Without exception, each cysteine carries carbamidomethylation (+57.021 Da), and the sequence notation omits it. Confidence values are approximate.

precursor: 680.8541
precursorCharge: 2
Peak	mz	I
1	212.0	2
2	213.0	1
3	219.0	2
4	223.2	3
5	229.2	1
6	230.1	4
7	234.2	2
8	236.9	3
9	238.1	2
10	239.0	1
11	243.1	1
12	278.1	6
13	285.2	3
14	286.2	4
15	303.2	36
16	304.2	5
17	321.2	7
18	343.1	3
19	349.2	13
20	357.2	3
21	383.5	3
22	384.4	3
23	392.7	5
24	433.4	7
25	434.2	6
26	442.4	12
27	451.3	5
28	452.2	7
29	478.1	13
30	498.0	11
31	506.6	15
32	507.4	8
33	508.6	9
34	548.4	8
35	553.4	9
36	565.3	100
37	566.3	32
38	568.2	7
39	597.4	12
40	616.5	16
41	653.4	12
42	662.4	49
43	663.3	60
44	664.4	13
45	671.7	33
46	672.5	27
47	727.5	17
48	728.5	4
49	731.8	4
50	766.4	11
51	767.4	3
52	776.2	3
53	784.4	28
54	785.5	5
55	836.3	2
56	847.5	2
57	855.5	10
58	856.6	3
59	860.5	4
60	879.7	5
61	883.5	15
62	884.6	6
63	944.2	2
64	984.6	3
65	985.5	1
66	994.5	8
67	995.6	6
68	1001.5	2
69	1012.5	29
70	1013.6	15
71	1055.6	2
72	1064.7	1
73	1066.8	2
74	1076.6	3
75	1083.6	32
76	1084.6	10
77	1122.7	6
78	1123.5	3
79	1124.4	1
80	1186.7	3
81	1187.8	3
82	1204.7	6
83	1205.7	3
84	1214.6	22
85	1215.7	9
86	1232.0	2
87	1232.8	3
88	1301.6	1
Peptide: RQTQAAAGVEAMK
Estimated probability: 99%
Alternative assignments: none found
Error: +0.6 ppm
Share of listed intensity explained: 37%
Backbone bonds with an ion: 9 of 12
Precursor neutral mass: 1359.694 Da
Labelled peaks:
ion	m/z
y2	278.1
b2	285.2
y3	349.2
b9++	442.4
y4	478.1
b5-NH3	568.2
precursor-H2O++	671.7
b7	727.5
b7 isotope	728.5
b8-H2O	766.4
b8	784.4
b8 isotope	785.5
y9	847.5
a9	855.5
b9	883.5
b9 isotope	884.6
a10	984.6
b10-H2O	994.5
b10	1012.5
b10 isotope	1013.6
y11	1076.6
b11	1083.6
b11 isotope	1084.6
y12	1204.7
y12 isotope	1205.7
b12	1214.6
b12 isotope	1215.7

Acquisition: Organism: Staphylococcus aureus subsp. aureus str. Newman. Proteins were digested with trypsin. Fragment m/z values are accurate only to about 0.5.